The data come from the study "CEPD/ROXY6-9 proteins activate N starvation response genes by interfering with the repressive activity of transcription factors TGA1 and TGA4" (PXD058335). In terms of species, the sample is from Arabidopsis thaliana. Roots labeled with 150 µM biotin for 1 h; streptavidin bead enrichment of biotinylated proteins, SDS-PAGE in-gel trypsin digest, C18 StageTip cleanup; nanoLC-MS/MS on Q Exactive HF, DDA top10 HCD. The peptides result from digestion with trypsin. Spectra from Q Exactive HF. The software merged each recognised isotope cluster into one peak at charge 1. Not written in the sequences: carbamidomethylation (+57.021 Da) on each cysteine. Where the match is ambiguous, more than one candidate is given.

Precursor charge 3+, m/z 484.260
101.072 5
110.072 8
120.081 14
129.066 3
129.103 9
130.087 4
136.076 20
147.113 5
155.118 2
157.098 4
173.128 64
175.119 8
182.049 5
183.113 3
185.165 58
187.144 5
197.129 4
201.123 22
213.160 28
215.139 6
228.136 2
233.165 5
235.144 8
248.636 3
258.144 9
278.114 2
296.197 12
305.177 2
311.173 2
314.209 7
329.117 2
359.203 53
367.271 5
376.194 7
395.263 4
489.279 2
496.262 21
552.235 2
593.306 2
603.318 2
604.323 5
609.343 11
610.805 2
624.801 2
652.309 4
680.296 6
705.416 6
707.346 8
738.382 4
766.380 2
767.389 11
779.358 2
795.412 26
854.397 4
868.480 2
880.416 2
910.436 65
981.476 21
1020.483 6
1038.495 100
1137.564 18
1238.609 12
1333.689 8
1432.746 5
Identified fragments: {"y(1)": 175.119, "y(3)": 359.203, "y(4)": 496.262, "y(4)^2": 248.636, "y(5)": 609.343, "y(5)^2": 305.177, "y(6)": 738.382, "y(7)": 795.412, "y(8)": 910.436, "y(9)": 981.476, "y(10)": 1038.495, "y(11)": 1137.564, "y(12)": 1238.609, "b(2)": 213.160, "b(3)": 314.209, "y(10)-H2O": 1020.483, "y(12)-H2O^2": 610.805, "y(13)-H2O": 1333.689, "b(3)-H2O": 296.197, "b(4)-H2O": 395.263, "a(2)": 185.165, "internal-GA-CO": 101.072, "internal-GA": 129.066, "internal-VG-CO": 129.103, "internal-VG": 157.098, "internal-TV-CO": 173.128, "internal-TV-H2O": 183.113, "internal-LT-CO": 187.144, "internal-LT-H2O": 197.129, "internal-TV": 201.123, "internal-LT": 215.139, "internal-VGA": 228.136, "internal-TVG": 258.144, "imm. H": 110.072}
Sequences that fit:
- VLTVGAN(+0.98)GELHPSR: almost certain, 99%
PTMs: deamidation on N7
Molecular formula: C62H103N19O21
Monoisotopic mass: 1449.7576 Da
Explained intensity: 81%
Cleavages seen: 11 of 13
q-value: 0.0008
Observed mass: 1449.758 Da
Order taken from the database: V1-L2, P12-S13